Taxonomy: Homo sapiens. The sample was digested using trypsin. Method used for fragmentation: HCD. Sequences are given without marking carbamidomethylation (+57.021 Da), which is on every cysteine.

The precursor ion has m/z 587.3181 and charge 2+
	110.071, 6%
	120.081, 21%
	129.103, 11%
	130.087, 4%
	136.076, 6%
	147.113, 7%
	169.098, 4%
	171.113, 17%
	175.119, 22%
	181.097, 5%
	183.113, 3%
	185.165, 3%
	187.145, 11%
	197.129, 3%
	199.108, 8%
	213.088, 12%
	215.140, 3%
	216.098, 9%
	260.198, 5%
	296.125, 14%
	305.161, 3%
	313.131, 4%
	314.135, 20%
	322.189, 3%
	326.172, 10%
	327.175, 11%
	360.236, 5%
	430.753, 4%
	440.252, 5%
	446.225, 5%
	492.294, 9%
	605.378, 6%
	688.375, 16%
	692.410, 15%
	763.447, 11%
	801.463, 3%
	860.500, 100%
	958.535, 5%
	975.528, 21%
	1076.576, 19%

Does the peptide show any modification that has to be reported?
No, there is none to report.

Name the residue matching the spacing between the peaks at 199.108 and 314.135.
The gap amounts to 115.027; the matching residue is aspartate (D) at residue mass 115.027.

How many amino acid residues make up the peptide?
Residue count: 11.

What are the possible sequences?
  PTDPASLAVFR (very strong)

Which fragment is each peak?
{"175.119": "y1", "322.189": "y2", "492.294": "y4", "605.378": "y5", "692.410": "y6", "763.447": "y7", "860.500": "y8", "430.753": "y8++", "975.528": "y9", "1076.576": "y10", "199.108": "b2", "314.135": "b3", "305.161": "y2-NH3", "181.097": "b2-H2O", "296.125": "b3-H2O", "171.113": "a2", "169.098": "int(PA)", "213.088": "int(DP)", "440.252": "int(PASLA)", "120.081": "imm. F"}

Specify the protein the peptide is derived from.
Vitamin K-dependent gamma-carboxylase (GGCX, P38435), residues 58 to 68.

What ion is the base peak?
m/z 860.500 = y8; the last 8 residues (PASLAVFR), charge 1+.

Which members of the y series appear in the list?
y1, y2, y4, y5, y6, y7, y8, y9 and y10.

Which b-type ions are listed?
b2 and b3.